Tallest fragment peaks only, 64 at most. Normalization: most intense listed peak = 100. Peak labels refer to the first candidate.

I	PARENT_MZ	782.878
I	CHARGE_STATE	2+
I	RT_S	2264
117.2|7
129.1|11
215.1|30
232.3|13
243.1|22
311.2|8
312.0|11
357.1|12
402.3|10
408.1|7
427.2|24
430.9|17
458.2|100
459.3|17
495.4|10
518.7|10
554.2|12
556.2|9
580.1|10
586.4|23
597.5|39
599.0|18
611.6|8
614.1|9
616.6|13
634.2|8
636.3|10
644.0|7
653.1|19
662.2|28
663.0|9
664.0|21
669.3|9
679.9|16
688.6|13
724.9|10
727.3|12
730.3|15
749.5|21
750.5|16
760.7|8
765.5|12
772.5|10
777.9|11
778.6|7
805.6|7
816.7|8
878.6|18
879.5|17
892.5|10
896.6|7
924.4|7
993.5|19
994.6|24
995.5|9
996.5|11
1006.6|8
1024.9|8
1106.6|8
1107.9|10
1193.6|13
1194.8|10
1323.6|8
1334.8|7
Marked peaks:
232.3: y2 +GR
458.2: y4 +PE
586.4: y5 +K
749.5: y6 +Y
878.6: y7 +E
993.5: y8 +D
1106.6: y9 +L
1193.6: y10 +S
597.5: y10++
662.2: y11++ +E
243.1: b2 +LE
816.7: b7
669.3: b6-H2O
215.1: a2
1194.8: y10 isotope
Top candidate: LEESLDEYKPEGR, probability 0.99
Modified residues: none
Formula: C67H105N17O26
Matched intensity: 39%
Cleavages seen: 9 of 12
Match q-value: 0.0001
Organism: Methylorubrum extorquens
Precursor neutral mass: 1563.741 Da
Stretches of unproven order: L1-E2, P10-E11, G12-R13

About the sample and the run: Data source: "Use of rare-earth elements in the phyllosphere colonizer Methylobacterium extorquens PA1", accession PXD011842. Sample species: Methylorubrum extorquens PA1. Experimental condition: strain: PA1; material: bacterial cells. Proteolysis: trypsin. The peptide ions were fragmented by HCD; the mass spectrometer was Orbitrap Fusion. MS2 resolution: low (0.5 m/z tolerance).